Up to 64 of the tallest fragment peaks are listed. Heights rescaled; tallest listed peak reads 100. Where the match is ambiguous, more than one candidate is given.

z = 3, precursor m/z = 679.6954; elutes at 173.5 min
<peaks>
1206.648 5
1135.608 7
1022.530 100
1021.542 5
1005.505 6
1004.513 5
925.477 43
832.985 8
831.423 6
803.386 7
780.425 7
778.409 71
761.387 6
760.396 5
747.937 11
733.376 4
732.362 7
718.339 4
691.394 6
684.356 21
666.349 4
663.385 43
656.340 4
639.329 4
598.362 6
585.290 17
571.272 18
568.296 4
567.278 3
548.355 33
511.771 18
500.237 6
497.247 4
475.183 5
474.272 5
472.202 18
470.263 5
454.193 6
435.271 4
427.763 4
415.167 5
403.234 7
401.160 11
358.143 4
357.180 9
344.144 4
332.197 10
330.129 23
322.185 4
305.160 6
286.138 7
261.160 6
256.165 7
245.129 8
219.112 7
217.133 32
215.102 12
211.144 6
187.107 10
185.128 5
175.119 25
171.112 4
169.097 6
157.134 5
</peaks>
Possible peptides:
1) VDDVAALFALPFN[Deamidated]DLLFR (prob. 0.99)
Modifications: deamidation on N13
Molecular formula: C97H145N21O27
Calculated monoisotopic mass: 2036.0619 Da
Explained intensity: 77%
Bond coverage: 15 of 17
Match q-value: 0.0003
From protein: Biotin synthase (bioB, Q1LS73)
Protein positions: 37-54
Protein's organism: Cupriavidus metallidurans
Neutral mass: 2036.064 Da
Order not shown by the fragments: V1-D2, V4-A5
Fragment matches: {"157.134": "int. AL-CO", "171.112": "int. VA", "175.119": "y1", "185.128": "int. AL", "187.107": "a2", "211.144": "int. LP", "215.102": "b2", "217.133": "int. PF-CO", "219.112": "int. FA", "245.129": "int. PF", "256.165": "int. AAL", "261.160": "int. LF", "286.138": "int. DVA", "305.160": "y2-NH3", "322.185": "y2", "330.129": "b3", "332.197": "y5²⁺", "344.144": "int. N[Deamidated]DL", "403.234": "int. AALF", "435.271": "y3", "475.183": "int. PFN[Deamidated]D", "500.237": "b5", "511.771": "y8²⁺", "548.355": "y4", "571.272": "b6", "663.385": "y5", "666.349": "b7-H2O", "684.356": "b7", "760.396": "y6-H2O", "761.387": "y6-NH3", "778.409": "y6", "831.423": "b8", "925.477": "y7", "1004.513": "y8-H2O", "1005.505": "y8-NH3", "1022.530": "y8", "1135.608": "y9", "1206.648": "y10"}

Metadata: The specimen is from Cupriavidus metallidurans CH34. Conditions of this sample: medium: Tris-buffered mineral salt medium with sodium gluconate. The proteins underwent trypsin digestion. Spectra from Orbitrap Exploris 480, fragmentation method HCD.